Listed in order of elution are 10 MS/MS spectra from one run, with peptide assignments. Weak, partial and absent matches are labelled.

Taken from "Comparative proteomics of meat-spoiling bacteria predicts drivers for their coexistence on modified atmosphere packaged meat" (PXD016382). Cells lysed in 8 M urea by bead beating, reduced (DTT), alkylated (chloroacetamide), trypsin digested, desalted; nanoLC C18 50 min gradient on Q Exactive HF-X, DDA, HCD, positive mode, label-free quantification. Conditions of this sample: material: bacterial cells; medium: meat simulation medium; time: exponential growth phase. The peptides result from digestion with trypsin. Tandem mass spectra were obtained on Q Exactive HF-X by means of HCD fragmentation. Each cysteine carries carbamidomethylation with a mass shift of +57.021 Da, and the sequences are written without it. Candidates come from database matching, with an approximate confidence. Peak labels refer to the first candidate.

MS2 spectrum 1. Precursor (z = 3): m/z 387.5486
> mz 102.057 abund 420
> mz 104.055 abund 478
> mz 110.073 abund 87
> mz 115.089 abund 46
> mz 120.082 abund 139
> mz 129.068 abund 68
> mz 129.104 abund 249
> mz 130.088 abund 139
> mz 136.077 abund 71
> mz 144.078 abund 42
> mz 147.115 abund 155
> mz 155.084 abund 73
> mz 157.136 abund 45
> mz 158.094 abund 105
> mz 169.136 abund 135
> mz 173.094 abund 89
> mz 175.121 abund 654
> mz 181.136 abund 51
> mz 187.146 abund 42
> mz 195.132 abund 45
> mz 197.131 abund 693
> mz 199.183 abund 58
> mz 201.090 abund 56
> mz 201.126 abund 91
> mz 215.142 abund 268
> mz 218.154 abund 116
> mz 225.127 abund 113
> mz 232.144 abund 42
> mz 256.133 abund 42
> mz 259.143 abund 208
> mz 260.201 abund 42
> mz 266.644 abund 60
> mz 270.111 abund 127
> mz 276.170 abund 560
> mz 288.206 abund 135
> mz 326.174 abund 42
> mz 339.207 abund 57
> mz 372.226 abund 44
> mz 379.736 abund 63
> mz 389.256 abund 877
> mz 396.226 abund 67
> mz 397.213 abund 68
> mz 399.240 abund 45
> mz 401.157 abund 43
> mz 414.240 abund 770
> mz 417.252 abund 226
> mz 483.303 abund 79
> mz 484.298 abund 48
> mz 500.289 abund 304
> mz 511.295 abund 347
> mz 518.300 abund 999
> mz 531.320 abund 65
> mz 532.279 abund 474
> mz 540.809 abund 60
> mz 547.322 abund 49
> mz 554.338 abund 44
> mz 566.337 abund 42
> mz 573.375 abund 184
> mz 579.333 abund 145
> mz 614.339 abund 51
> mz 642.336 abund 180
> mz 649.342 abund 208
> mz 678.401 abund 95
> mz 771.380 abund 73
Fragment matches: y1 at 175.121, y2 at 276.170, y3 at 389.256, y3++ at 195.132, y4 at 518.300, y5 at 649.342, b4 at 414.240, b5 at 511.295, b6 at 642.336, b7 at 771.380, y1-NH3 at 158.094, y2-NH3 at 259.143, y3-NH3 at 372.226, y4-H2O at 500.289, b3-H2O at 339.207, b4-H2O at 396.226, b4-NH3 at 397.213, a6 at 614.339, internal GP at 155.084, internal IT-CO at 187.146, internal IT-H2O at 197.131, internal IT at 215.142, internal DGP at 270.111, internal DGPM at 401.157, immonium E at 102.057, immonium M at 104.055
Best candidate: KLDGPMEITR as its M+1 isotope (almost certain, 99%)
PTMs: none; Calculated mass: 1158.6067 Da; Bonds covered: 6 of 9; Residues the ladder does not order: K1-G4

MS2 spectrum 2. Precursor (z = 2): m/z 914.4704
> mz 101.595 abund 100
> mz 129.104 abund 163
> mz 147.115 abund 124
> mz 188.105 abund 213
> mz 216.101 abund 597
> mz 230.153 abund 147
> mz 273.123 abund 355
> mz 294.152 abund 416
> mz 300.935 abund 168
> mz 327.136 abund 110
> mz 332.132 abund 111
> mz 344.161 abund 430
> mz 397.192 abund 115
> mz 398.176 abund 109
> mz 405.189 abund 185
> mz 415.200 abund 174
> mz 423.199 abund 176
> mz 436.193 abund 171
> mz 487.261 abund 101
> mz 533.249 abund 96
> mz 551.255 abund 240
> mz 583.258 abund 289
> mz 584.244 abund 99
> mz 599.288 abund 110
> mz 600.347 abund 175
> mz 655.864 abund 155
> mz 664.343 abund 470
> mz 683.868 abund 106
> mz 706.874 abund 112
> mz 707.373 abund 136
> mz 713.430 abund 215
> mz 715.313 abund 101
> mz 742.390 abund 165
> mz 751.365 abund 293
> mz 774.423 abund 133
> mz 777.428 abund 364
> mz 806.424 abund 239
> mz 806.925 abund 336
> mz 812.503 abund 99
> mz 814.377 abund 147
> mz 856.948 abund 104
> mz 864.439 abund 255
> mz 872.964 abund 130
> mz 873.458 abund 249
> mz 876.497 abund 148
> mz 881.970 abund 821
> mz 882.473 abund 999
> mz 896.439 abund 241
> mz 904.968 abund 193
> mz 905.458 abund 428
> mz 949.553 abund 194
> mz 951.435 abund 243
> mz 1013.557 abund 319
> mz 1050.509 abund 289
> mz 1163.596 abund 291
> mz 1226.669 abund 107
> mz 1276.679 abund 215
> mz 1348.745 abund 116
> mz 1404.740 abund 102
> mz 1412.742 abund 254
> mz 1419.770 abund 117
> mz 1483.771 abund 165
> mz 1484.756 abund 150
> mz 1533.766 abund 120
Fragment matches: y1 at 147.115, y2 at 294.152, y3 at 423.199, y4 at 551.255, y5 at 664.343, y6 at 777.428, y7 at 876.497, y8 at 1013.557, y10 at 1226.669, y12 at 1412.742, y12++ at 706.874, y13 at 1483.771, y13++ at 742.390, y15++ at 806.424, y16++ at 856.948, b2 at 216.101, b3 at 273.123, b4 at 344.161, b5 at 415.200, b8 at 715.313, b9 at 814.377, b10 at 951.435, b11 at 1050.509, b12 at 1163.596, b13 at 1276.679, b14 at 1404.740, y1-H2O at 129.104, y2-CH4SO at 230.153, y3-H2O at 405.189, y4-H2O at 533.249, y5-CH4SO at 600.347, y6-CH4SO at 713.430, y7-CH4SO at 812.503, y8-CH4SO at 949.553, y12-CH4SO at 1348.745, y13-CH4SO at 1419.770, y15-CH4SO++ at 774.423, b4-NH3 at 327.136, b5-H2O at 397.192, b5-NH3 at 398.176, b7-H2O at 583.258, b7-NH3 at 584.244, a2 at 188.105, prec-CH4SO++ at 881.970, prec-H2O++ at 904.968, prec-NH3++ at 905.458, y12++ iso1 at 707.373, y15++ iso1 at 806.925, prec-CH4SO++ iso1 at 882.473
Best candidate: NTGAAGENVHVILQEM[Oxidation]K as its M+1 isotope (almost certain, 99%)
PTMs: oxidation on M16; Calculated mass: 1825.8992 Da; Bonds covered: 15 of 16; Residues the ladder does not order: G6-E7

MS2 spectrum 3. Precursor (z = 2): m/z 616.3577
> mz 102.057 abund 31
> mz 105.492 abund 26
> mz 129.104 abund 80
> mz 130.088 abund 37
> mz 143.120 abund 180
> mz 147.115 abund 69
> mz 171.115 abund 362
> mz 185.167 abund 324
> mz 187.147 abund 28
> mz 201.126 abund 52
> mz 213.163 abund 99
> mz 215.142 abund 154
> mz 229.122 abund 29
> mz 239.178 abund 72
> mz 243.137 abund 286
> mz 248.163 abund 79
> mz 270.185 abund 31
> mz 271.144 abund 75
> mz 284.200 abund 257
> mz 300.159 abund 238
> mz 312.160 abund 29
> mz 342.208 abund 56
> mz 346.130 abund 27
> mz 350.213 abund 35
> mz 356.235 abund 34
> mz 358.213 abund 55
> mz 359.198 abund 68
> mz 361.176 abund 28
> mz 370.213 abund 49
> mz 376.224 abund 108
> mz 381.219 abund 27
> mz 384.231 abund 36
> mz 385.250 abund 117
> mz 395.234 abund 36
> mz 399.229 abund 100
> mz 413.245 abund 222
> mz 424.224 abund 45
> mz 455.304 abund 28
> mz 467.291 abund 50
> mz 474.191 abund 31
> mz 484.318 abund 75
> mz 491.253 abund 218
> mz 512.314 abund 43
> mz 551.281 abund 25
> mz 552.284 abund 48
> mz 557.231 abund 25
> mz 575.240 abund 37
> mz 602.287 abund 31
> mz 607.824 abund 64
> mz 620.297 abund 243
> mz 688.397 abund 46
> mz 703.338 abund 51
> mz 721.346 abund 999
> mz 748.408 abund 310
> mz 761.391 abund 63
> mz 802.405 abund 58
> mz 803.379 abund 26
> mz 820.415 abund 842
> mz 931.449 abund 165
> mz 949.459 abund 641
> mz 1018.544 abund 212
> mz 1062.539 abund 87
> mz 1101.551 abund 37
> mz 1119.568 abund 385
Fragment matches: y1 at 147.115, y4 at 424.224, y6 at 552.284, y8 at 748.408, y12 at 1018.544, b2 at 213.163, b3 at 270.185, b5 at 384.231, y1-H2O at 129.104, y1-NH3 at 130.088, a2 at 185.167, a5 at 356.235
Best candidate: VIGGGVPVGAYGGK as its M+1 isotope (highly likely, 85%)
PTMs: none; Calculated mass: 1229.6768 Da; Bonds covered: 7 of 13; Residues the ladder does not order: V1-I2, P7-V8, G9-A10, Y11-G13

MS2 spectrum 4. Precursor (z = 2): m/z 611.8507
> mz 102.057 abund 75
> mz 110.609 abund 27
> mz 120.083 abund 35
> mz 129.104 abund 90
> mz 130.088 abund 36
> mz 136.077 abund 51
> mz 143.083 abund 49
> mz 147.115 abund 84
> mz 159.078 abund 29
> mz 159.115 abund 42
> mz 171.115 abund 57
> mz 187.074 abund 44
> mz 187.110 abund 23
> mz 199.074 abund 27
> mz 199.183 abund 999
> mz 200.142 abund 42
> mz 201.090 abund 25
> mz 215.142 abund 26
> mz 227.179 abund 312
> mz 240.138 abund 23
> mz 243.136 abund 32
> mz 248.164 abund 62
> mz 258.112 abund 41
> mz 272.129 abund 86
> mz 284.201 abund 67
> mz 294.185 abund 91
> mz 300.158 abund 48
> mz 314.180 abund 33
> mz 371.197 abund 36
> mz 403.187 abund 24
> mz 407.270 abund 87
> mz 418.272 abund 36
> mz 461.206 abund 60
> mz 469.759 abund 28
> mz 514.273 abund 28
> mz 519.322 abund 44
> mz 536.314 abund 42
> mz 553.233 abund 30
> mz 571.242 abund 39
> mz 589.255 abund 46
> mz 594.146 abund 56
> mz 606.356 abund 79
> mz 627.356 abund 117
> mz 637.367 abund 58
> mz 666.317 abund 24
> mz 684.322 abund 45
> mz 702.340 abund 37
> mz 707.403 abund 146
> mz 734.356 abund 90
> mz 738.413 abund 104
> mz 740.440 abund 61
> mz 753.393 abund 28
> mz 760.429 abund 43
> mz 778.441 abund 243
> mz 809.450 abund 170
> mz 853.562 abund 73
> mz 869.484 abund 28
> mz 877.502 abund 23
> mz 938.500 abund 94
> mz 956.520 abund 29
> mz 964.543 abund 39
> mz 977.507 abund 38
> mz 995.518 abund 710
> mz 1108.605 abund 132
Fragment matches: y1 at 147.115, y2 at 294.185, y3 at 407.270, y4 at 536.314, y5 at 637.367, y6 at 738.413, y7 at 809.450, y8 at 938.500, y9 at 995.518, y10 at 1108.605, b2 at 227.179, b3 at 284.201, y1-H2O at 129.104, y1-NH3 at 130.088, y9-H2O at 977.507, a2 at 199.183, internal GE-CO at 159.078, internal LG at 171.115, internal GE at 187.074, internal EA at 201.090, internal EI-CO at 215.142, internal EI at 243.136, internal GEA at 258.112, internal LGE at 300.158, internal LGEA at 371.197, internal EATT at 403.187, immonium E at 102.057, immonium F at 120.083
Best candidate: ILGEATTEIFK as its M+1 isotope (almost certain, 99%)
PTMs: none; Calculated mass: 1220.6653 Da; Bonds covered: 10 of 10; Residues the ladder does not order: none

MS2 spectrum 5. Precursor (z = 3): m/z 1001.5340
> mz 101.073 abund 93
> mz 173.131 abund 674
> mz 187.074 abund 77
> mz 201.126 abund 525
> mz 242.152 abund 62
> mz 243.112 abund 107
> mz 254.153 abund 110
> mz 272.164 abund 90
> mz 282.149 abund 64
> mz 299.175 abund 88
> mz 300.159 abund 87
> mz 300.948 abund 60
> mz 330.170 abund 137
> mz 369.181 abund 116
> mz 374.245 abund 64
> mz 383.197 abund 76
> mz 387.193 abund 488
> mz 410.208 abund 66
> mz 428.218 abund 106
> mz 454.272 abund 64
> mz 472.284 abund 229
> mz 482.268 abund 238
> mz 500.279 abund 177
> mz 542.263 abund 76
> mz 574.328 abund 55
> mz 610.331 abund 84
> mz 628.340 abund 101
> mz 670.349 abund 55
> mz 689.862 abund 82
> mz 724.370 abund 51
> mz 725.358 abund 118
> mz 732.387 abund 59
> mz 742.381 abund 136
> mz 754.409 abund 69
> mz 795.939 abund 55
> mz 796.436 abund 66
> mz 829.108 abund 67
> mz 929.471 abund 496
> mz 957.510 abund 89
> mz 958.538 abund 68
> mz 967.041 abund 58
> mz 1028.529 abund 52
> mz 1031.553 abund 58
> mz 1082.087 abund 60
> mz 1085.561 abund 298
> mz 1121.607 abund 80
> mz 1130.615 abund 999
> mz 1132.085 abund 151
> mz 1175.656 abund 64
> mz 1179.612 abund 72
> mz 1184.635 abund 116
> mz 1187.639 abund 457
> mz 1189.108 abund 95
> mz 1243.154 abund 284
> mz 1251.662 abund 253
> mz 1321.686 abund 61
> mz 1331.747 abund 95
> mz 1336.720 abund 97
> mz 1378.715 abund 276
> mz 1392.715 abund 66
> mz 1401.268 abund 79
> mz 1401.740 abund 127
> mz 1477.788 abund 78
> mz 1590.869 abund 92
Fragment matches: y3 at 374.245, y5 at 574.328, y8 at 929.471, y10 at 1085.561, y11 at 1184.635, y12 at 1321.686, y13 at 1378.715, y13++ at 689.862, y14 at 1477.788, y15 at 1590.869, y15++ at 795.939, y18++ at 967.041, y19++ at 1031.553, y20++ at 1082.087, y21++ at 1130.615, y22++ at 1187.639, y23++ at 1251.662, y25++ at 1336.720, b2 at 201.126, b3 at 330.170, b4 at 387.193, b5 at 500.279, b6 at 628.340, b7 at 742.381, y21-H2O++ at 1121.607, y23-NH3++ at 1243.154, y26-NH3++ at 1392.715, b4-H2O at 369.181, b5-H2O at 482.268, b6-H2O at 610.331, b7-H2O at 724.370, b7-NH3 at 725.358, a2 at 173.131, a5 at 472.284, internal EG at 187.074, internal IQ at 242.152, internal QN at 243.112, internal GVP at 254.153, internal EGI-H2O at 282.149, internal GIQ at 299.175, internal EGI at 300.159, internal GVPE at 383.197, internal EGIQ at 428.218, internal PTEQTI at 670.349, immonium Q at 101.073, y15++ iso1 at 796.436
Best candidate: TVEGIQNPTEQTILVGHVGVPEEAEQVK as its M+1 isotope (almost certain, 99%)
PTMs: none; Calculated mass: 3000.5404 Da; Bonds covered: 18 of 27; Residues the ladder does not order: T1-V2, Q11-I13, G19-V20, P21-E23, A24-E25, Q26-K28

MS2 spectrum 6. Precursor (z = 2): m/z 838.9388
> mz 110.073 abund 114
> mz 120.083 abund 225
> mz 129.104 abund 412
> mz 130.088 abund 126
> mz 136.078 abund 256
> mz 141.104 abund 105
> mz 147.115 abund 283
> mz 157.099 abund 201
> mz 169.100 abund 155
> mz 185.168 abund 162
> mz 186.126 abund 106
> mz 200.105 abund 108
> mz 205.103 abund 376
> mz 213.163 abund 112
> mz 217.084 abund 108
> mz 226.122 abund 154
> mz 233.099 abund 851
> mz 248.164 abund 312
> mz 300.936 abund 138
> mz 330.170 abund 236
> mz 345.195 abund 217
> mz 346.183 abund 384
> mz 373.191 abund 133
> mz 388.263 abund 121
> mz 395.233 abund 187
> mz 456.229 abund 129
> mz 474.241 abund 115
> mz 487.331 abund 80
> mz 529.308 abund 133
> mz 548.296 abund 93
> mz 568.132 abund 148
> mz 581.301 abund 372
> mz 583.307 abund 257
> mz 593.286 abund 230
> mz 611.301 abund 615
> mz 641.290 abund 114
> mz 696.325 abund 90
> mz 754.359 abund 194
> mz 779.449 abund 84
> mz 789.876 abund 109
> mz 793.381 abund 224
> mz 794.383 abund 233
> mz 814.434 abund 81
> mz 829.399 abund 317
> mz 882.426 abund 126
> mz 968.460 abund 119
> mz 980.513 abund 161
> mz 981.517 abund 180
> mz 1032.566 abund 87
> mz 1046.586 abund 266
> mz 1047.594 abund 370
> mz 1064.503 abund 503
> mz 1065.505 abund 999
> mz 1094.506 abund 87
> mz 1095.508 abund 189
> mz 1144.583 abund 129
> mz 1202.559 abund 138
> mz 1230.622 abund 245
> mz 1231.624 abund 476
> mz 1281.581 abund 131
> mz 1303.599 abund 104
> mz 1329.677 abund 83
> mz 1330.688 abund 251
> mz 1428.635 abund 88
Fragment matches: y1 at 147.115, y3 at 388.263, y4 at 487.331, y8 at 980.513, y10 at 1230.622, y11 at 1329.677, b2 at 233.099, b3 at 346.183, y1-H2O at 129.104, y1-NH3 at 130.088, a2 at 205.103, immonium Y at 136.078, y8 iso1 at 981.517, y10 iso1 at 1231.624, y11 iso1 at 1330.688
Best candidate: TMIVSYSDYQVQLK as its M+2 isotope (almost certain, 99%)
PTMs: none; Calculated mass: 1673.8335 Da; Bonds covered: 7 of 13; Residues the ladder does not order: T1-M2, S5-Y6, S7-Q10, Q12-L13

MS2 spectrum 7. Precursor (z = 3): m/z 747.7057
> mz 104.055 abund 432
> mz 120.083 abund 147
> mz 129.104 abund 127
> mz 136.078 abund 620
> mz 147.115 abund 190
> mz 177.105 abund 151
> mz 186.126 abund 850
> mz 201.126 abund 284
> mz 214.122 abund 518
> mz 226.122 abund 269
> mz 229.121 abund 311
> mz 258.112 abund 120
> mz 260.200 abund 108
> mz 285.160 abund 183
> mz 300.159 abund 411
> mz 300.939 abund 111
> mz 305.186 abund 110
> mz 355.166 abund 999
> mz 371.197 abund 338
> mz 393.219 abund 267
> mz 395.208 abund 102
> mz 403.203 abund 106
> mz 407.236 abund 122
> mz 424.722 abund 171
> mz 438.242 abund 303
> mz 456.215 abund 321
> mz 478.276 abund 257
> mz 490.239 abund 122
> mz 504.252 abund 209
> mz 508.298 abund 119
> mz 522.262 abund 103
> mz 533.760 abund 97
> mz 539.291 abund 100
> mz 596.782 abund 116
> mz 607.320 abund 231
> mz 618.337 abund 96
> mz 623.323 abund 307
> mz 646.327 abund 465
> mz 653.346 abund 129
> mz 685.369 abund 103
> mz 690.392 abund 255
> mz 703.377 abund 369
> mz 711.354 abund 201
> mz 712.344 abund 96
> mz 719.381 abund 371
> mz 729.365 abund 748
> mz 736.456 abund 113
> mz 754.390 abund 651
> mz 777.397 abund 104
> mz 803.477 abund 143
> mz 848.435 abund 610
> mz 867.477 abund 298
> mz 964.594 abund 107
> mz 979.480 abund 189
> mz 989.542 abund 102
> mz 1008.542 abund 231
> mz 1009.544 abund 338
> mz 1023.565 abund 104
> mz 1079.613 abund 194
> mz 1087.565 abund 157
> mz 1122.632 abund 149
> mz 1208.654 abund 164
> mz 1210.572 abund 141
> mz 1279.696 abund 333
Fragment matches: y1 at 147.115, y2 at 260.200, y3 at 407.236, y4 at 478.276, y5 at 607.320, y6 at 754.390, y7 at 867.477, y9 at 1087.565, b2 at 201.126, b4 at 395.208, b5 at 508.298, b6 at 623.323, b8 at 777.397, b9 at 848.435, b9++ at 424.722, b10 at 979.480, b10++ at 490.239, b11++ at 533.760, b13 at 1210.572, y1-H2O at 129.104, y6-CH4SO at 690.392, y7-CH4SO at 803.477, y9-CH4SO at 1023.565, b13-H2O++ at 596.782, internal PGA at 226.122, immonium M at 104.055, immonium F at 120.083, immonium Y at 136.078
Best candidate: SIGHIDPGAMSSGYLFEAM[Oxidation]LK as its M+1 isotope (almost certain, 99%)
PTMs: oxidation on M19; Calculated mass: 2239.0653 Da; Bonds covered: 17 of 20; Residues the ladder does not order: S1-I2, G3-H4, P7-G8

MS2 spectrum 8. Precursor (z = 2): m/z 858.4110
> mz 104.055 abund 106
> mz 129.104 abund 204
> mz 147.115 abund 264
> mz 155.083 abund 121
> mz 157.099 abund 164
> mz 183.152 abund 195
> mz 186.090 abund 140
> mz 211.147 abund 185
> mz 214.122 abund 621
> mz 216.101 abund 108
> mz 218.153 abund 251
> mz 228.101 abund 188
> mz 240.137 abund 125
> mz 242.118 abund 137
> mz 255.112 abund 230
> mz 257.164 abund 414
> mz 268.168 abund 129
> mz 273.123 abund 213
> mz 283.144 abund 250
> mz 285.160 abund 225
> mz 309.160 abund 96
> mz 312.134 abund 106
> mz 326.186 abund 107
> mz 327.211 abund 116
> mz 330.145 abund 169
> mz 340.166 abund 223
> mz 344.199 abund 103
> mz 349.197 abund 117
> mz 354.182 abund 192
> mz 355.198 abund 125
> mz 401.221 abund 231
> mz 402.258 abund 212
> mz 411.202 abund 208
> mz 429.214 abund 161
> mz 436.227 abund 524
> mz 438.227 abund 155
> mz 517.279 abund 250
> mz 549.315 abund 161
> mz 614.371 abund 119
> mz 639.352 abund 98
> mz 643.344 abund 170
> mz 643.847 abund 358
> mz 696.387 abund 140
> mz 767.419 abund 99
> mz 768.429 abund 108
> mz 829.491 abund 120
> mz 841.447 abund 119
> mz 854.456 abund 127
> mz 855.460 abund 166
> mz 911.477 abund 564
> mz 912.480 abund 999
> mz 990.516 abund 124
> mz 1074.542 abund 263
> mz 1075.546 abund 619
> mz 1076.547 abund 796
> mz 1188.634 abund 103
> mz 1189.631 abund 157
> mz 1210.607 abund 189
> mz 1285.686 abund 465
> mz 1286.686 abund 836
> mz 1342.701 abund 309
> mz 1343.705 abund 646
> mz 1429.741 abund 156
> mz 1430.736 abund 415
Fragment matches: y1 at 147.115, y5 at 614.371, y8 at 990.516, y10 at 1210.607, b3-H2O at 228.101, immonium M at 104.055
Best candidate: ASSMQGYFDNPAWLK as its M+1 isotope (about even, 50%)

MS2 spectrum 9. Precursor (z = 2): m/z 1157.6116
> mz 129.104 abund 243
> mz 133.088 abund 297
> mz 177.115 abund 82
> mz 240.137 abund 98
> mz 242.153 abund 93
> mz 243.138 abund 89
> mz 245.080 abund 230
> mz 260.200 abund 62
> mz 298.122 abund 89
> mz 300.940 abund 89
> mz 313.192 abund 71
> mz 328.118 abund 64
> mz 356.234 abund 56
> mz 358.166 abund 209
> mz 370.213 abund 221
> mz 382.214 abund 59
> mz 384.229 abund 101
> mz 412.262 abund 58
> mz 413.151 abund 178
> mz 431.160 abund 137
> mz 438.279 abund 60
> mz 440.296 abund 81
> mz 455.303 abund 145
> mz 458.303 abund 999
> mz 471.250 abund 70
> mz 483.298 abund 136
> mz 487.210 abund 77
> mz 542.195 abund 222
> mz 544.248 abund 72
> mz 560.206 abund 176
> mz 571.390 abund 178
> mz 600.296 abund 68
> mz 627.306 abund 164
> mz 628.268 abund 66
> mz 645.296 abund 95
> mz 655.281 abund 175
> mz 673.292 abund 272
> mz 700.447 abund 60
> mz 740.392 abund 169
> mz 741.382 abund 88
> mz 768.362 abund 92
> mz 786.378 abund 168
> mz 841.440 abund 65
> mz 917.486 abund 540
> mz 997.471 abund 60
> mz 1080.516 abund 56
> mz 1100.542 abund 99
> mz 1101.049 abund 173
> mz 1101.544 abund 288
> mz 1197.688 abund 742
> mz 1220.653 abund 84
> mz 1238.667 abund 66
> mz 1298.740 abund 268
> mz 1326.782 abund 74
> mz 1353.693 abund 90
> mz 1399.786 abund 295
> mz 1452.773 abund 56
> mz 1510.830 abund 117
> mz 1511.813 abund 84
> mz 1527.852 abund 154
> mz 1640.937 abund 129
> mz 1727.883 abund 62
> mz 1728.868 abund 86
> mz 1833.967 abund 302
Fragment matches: y2 at 260.200, y4 at 458.303, y5 at 571.390, y11 at 1197.688, y12 at 1298.740, y13 at 1399.786, y14 at 1527.852, y15 at 1640.937, b3 at 431.160, b4 at 560.206, b5 at 673.292, b6 at 786.378, y1-H2O at 129.104, y4-H2O at 440.296, y14-NH3 at 1510.830, b2-H2O at 298.122, b3-H2O at 413.151, b4-H2O at 542.195, b5-H2O at 655.281, b6-H2O at 768.362, b8-H2O at 997.471, a5 at 645.296, internal LQ at 242.153, internal EL at 243.138, internal DE at 245.080, internal DEL at 358.166, internal DELL at 471.250, internal WDEL at 544.248, internal PGETLE at 627.306
Best candidate: EWDELLQTTPGETLEIPTLK as its M+1 isotope (almost certain, 99%)
PTMs: none; Calculated mass: 2312.1788 Da; Bonds covered: 10 of 19; Residues the ladder does not order: E1-D3, P10-E15, P17-T18, L19-K20

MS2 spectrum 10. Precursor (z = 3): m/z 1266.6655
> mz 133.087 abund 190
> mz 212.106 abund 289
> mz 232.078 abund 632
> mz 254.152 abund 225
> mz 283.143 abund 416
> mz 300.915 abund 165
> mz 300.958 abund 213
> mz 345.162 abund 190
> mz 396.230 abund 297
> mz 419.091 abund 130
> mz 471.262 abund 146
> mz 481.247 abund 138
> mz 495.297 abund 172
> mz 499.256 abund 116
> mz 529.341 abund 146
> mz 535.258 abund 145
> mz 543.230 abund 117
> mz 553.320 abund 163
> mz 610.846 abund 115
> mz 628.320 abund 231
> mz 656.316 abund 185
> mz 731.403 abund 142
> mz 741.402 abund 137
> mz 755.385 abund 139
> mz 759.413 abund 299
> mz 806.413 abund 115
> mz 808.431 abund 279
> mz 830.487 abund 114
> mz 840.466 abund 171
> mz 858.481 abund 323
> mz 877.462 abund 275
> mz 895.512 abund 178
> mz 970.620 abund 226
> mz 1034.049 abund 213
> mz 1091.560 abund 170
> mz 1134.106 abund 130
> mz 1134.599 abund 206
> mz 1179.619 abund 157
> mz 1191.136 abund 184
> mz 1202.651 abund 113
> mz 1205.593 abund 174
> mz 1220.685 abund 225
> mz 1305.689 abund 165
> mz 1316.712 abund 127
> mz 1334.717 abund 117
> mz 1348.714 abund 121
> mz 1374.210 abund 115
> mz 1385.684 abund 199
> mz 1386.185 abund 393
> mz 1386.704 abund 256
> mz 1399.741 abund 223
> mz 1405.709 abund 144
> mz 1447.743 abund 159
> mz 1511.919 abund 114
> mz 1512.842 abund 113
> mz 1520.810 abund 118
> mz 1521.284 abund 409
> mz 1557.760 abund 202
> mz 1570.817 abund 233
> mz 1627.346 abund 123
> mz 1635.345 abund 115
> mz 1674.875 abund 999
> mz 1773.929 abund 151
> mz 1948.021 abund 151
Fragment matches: y4 at 553.320, y8 at 895.512, y11 at 1220.685, y11++ at 610.846, y12 at 1334.717, y22++ at 1202.651, y24++ at 1316.712, y25++ at 1374.210, y26++ at 1447.743, y27++ at 1521.284, y28++ at 1570.817, y29++ at 1627.346, b5 at 543.230, b6 at 656.316, b7 at 755.385, a6 at 628.320
Best candidate: MEPNALVFFDLDGTLLN[Deamidated]QQSQVNPEVASAIHQLR as its M+2 isotope (about even, 50%) or MEPNALVFFDLDGTLLNQ[Deamidated]QSQVNPEVASAIHQLR as its M+2 isotope (less likely, 10%) or MEPNALVFFDLDGTLLNQQSQ[Deamidated]VNPEVASAIHQLR as its M+2 isotope (less likely, 10%) or MEPNALVFFDLDGTLLNQQ[Deamidated]SQVNPEVASAIHQLR as its M+2 isotope (less likely, 10%)